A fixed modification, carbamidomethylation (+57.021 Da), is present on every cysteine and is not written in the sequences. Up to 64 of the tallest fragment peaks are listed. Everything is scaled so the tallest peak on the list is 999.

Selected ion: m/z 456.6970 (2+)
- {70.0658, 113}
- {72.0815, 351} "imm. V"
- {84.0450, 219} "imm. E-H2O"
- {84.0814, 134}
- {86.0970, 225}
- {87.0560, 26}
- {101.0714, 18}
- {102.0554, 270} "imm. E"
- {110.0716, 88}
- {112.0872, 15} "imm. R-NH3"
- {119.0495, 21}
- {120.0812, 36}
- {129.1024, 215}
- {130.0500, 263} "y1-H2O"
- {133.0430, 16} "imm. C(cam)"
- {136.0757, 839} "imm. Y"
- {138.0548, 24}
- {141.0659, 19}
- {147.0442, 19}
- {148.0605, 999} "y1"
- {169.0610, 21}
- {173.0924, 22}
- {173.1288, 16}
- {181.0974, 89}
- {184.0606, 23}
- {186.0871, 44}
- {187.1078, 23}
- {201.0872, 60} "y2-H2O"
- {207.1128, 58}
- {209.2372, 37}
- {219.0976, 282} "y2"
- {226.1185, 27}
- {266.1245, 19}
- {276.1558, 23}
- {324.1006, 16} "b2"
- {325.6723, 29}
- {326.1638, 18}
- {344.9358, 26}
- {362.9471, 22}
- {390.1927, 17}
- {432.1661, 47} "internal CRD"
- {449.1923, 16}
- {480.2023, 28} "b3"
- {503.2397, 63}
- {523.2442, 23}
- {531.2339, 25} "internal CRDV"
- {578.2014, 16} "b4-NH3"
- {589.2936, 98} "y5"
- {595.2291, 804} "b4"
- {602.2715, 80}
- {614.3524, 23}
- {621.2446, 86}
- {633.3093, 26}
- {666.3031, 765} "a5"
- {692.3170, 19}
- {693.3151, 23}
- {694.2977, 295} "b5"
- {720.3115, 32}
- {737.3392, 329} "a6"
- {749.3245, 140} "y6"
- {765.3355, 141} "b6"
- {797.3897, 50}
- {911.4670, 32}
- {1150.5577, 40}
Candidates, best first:
- YCRDVAE (confidence 0.99)
Molecular formula: C37H57N11O14S; Precursor error: -1.4 ppm; Explained intensity: 75%; Protein match: Serine/threonine-protein kinase Sgk3 (SGK3, Q96BR1); Species: Homo sapiens

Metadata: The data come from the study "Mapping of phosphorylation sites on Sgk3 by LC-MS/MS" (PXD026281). This one is from Homo sapiens. The study maps phosphorylation sites on recombinant human Sgk3 kinase purified from two expression hosts, insect Sf9 cells and human HEK 293T cells, to check stimulation loop, turn motif and hydrophobic motif phosphorylation. Each purified protein was digested with GluC and analysed by LC-MS/MS. Experimental condition: strain: HEK 293T cells (expression host); material: purified recombinant Sgk3 protein; extract: GluC digest. Digest: Glu-C. Instrument of acquisition: Q Exactive. The peak lists were processed by MaxQuant, which moves fragments of known charge to their 1+ m/z.